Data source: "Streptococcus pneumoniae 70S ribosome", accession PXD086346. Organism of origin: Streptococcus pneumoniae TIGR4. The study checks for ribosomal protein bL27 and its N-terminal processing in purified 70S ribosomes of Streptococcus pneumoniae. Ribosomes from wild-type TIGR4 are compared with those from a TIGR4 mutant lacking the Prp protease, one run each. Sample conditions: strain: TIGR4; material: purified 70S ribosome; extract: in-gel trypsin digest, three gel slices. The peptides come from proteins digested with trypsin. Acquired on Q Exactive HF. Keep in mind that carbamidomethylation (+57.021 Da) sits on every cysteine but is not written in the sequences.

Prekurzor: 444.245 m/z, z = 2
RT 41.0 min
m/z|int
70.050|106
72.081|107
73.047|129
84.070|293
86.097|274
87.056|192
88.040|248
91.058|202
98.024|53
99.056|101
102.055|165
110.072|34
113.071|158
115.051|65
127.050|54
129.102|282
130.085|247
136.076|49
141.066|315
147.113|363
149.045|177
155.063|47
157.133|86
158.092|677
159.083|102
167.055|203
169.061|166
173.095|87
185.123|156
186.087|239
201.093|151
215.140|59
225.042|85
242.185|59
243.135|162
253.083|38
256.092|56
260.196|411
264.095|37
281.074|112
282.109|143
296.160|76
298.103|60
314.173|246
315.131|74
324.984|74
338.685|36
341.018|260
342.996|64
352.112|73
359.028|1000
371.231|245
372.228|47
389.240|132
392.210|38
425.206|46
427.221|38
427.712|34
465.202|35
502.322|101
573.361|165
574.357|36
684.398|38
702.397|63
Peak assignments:
* 86.10 = imm(L/I)
* 87.06 = a1
* 102.06 = imm(E)
* 129.10 = y1-H2O
* 130.09 = y1-NH3
* 147.11 = y1
* 158.09 = a2
* 169.06 = b2-NH3
* 186.09 = b2
* 242.19 = y2-H2O
* 260.20 = y2
* 296.16 = internal EAL-H2O
* 298.10 = b3-NH3
* 314.17 = internal EAL
* 315.13 = b3
* 371.23 = y3-H2O
* 389.24 = y3
* 502.32 = y4
* 573.36 = y5
* 684.40 = y6-H2O
* 702.40 = y6
Putative IDs:
#1 NAEALEIK: high
Calculated mass: 886.4760 Da
Cleavages seen: 6 of 7
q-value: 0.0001
Taxon: Streptococcus pneumoniae
Residues the ladder does not order: N1-A2